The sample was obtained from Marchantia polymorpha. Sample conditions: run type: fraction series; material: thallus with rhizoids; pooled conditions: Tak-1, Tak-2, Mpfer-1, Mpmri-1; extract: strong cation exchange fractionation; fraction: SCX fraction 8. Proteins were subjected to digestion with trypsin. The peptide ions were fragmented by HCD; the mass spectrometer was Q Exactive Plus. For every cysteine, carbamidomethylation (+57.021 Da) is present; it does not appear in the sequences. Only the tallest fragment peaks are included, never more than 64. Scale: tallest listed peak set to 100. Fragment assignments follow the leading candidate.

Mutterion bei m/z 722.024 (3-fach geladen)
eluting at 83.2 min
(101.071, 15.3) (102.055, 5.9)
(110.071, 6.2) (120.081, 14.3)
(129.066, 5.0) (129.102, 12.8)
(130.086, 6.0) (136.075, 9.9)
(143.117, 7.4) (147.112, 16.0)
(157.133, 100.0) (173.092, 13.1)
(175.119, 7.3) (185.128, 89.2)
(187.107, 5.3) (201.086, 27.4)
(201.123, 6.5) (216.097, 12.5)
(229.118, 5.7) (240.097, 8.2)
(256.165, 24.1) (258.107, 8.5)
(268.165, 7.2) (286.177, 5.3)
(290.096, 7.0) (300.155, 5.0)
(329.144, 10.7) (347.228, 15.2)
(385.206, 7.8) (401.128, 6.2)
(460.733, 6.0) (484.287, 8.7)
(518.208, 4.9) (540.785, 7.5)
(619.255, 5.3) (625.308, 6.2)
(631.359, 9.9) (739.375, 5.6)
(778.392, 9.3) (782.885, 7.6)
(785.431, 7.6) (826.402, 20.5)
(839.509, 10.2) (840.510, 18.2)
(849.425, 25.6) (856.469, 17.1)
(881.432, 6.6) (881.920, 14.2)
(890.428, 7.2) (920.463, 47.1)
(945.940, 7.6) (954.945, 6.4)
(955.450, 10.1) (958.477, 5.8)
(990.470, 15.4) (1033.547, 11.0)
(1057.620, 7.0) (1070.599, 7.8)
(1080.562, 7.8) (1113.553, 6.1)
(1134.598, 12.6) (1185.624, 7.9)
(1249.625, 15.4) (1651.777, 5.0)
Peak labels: y1 +K at 147.112; y3 +SI at 347.228; y4 +H at 484.287; y5 +F at 631.359; y6 +M(ox) at 778.392; y7 +A at 849.425; y8 +A at 920.463; y8++ at 460.733; y9 +I at 1033.547; y10 +T at 1134.598; y11 +D at 1249.625; y11++ at 625.308; y13++ +DL at 739.375; y14++ +S at 782.885; y15++ +S at 826.402; y16++ +Q at 890.428; y17++ +E at 954.945; y18++ +A at 990.470; b2 +AL at 185.128; b3 +A at 256.165; b4 +E at 385.206; y1-H2O at 129.102; y1-NH3 at 130.086; y7-CH4SO at 785.431; y8-CH4SO at 856.469; y10-CH4SO at 1070.599; y11-CH4SO at 1185.624; y16-H2O++ at 881.432; y16-NH3++ at 881.920; y17-H2O++ at 945.940; y18-CH4SO++ at 958.477; a2 at 157.133; internal AE-CO at 173.092; internal AE at 201.086; internal SI at 201.123; internal QS at 216.097; internal DL at 229.118; internal EQ-H2O at 240.097; internal EQ at 258.107; internal TIA-H2O at 268.165; internal TIA at 286.177; internal SSD at 290.096; internal AEQ at 329.144; imm(Q) at 101.071; imm(E) at 102.055; imm(H) at 110.071; imm(F) at 120.081; y17++ M+1 at 955.450
Proposed peptides: {"ALAEQSSDLDTIAAM(ox)FHSIK": "confident, 99%"}
Calculated mass: 2163.0518 Da
Intensity explained: 86%
Bonds covered: 16 of 19
Neutral mass: 2163.050 Da
Order not shown by the fragments: A1-L2, D8-L9, S18-I19